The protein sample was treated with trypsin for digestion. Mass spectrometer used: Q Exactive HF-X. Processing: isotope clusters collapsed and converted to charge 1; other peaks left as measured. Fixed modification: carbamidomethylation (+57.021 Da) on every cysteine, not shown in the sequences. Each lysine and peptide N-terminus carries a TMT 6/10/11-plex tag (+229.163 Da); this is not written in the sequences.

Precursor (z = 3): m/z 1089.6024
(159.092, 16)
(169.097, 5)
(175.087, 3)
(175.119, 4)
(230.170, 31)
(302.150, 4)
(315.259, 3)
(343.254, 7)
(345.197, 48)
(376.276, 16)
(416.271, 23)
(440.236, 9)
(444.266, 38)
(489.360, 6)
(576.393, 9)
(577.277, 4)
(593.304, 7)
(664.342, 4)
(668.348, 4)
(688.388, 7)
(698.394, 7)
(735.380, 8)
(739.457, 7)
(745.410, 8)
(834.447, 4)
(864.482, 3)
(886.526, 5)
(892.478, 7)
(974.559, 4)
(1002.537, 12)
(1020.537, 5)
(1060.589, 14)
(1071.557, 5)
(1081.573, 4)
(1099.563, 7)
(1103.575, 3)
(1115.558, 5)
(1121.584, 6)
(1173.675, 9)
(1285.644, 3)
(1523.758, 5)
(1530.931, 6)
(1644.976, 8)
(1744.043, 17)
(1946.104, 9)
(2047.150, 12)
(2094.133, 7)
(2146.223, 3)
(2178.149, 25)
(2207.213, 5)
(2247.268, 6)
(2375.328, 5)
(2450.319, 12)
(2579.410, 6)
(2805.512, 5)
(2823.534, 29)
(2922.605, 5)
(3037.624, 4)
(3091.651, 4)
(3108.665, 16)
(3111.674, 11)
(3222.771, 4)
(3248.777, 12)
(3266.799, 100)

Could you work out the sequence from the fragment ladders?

Precursor m/z 1089.6024, charge 3+, neutral mass 3265.785 Da.

Reading from the C-terminal end, the y series starts at water plus a proton (19.018):
y1 376.276: +357.258 = K(+229.16)
y2 489.360: +113.084 = L/I
y3 576.393: +87.033 = S
y4 739.457: +163.064 = Y
y5 886.526: +147.069 = F
y7 1060.589: +174.063 = tentatively S + S
y8 1173.675: +113.086 = L/I
y9 1530.931: +357.256 = K(+229.16)
y10 1644.976: +114.045 = N
y11 1744.043: +99.067 = V
y13 1946.104: +202.061 = a gap, perhaps A + M, or D + S
y14 2047.150: +101.046 = T
y15 2146.223: +99.073 = V
y16 2247.268: +101.045 = T
y17 2375.328: +128.060 = Q
y19 2579.410: +204.082 = a gap, perhaps F + G
y21 2823.534: +244.124 = a gap, perhaps F + P, or L/I + M
y22 2922.605: +99.071 = V
Step from the last y ion to MH+: 344.19 = D with the terminal +229.16

b-ion ladder, read starting at the N-terminus, from a single proton (1.007):
b1 345.197: +344.190 = D with the terminal +229.16
b2 444.266: +99.069 = V
b4 688.388: +244.122 = a gap, perhaps F + P, or L/I + M
b5 745.410: +57.022 = G
b6 892.478: +147.068 = F
b7 1020.537: +128.059 = Q
b8 1121.584: +101.047 = T
b ion 1523.758: +402.174 = a gap, not read here
b ion 2094.133: +570.375 = a gap, not read here
b ion 2207.213: +113.080 = L/I

The steps fix DV[gap 244.122]GFQTVT[gap 202.061]VNKL[gap 174.063]FYSLK, where a mass stands for residues that they leave open. I and L are not distinguished.

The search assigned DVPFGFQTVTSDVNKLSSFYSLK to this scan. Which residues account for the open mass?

PF weighs 244.121, for the gap of 244.122.
SD weighs 202.059, for the gap of 202.061.
SS weighs 174.064, for the gap of 174.063.
Peptide mass: 3265.784 Da (calculated).

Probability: 0.99
Peak labels:
intact tag 230.170
PFG internal 302.150
b1 345.197
y1 376.276
a2 416.271
b2 444.266
y2 489.360
y3 576.393
PFGFQ internal 577.277
b4 688.388
y4 739.457
b5 745.410
a6 864.482
y5 886.526
b6 892.478
b7 1020.537
y7 1060.589
b8-H2O 1103.575
b8 1121.584
y8 1173.675
b12 1523.758
y9 1530.931
y10 1644.976
y11 1744.043
y13 1946.104
y14 2047.150
b15 2094.133
y15 2146.223
b16 2207.213
y16 2247.268
y17 2375.328
y19 2579.410
y21-H2O 2805.512
y21 2823.534
y22 2922.605
p 3266.799